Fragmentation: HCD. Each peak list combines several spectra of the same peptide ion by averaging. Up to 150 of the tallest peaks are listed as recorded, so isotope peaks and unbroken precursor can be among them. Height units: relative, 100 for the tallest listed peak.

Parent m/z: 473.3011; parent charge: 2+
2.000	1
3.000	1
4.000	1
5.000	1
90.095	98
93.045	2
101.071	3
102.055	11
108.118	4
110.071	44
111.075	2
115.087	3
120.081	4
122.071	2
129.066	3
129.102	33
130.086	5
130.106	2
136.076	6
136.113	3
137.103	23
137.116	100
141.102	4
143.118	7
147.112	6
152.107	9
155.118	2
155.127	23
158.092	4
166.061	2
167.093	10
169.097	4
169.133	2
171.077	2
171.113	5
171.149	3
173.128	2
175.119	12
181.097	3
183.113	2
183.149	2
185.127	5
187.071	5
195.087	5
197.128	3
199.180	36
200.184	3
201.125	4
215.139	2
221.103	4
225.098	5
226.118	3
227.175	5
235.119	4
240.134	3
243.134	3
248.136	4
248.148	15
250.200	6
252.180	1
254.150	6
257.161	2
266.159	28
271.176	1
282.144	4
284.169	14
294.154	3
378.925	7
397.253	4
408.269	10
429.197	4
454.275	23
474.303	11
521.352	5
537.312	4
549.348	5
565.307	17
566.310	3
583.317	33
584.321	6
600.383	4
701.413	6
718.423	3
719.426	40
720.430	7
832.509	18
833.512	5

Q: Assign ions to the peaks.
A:
- y(1) +K[+8.0142], 155.13
- y(2) +E, 284.17
- y(3) +I, 397.25
- y(4) +G, 454.28
- y(5) +E, 583.32
- y(6) +K[+8.0142], 719.43
- y(7) +L, 832.51
- b(2) +IL, 227.18
- b(5) +K[+8.0142]EG, 549.35
- y(1)-H2O, 137.12
- y(2)-H2O, 266.16
- y(5)-H2O, 565.31
- y(6)-H2O, 701.41
- a(2), 199.18
- a(5), 521.35
- EGIE internal, 429.20
- immonium E, 102.06
- a(2) isotope, 200.18
- y(5)-H2O isotope, 566.31
- y(5) isotope, 584.32
- y(6) isotope, 720.43
- y(7) isotope, 833.51

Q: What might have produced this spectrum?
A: ILK[+8.0142]EGIEK[+8.0142], 0.99

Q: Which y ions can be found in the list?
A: y1, y2, y3, y4, y5, y6 and y7.